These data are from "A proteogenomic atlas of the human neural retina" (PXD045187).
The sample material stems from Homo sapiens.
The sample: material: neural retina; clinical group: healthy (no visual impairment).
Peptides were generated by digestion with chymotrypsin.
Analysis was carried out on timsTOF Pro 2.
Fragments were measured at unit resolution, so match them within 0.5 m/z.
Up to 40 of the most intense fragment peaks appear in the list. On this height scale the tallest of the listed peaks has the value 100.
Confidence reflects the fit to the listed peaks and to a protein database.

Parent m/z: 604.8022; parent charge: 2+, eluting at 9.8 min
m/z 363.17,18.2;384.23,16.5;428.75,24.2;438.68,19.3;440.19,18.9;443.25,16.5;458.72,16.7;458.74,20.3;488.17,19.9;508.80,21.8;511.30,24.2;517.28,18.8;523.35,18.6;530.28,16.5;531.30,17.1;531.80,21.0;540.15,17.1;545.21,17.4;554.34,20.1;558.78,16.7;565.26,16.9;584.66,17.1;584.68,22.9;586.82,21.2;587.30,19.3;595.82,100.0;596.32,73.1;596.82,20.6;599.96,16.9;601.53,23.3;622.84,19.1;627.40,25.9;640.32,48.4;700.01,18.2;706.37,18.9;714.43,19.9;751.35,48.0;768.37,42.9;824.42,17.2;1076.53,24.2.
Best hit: QAQIQEQHVQ (0.50)
Peak identities:
511.30 → y4+
640.32 → y5+ +E
768.37 → y6+ +Q
751.35 → y6-NH3+
595.82 → prec-H2O++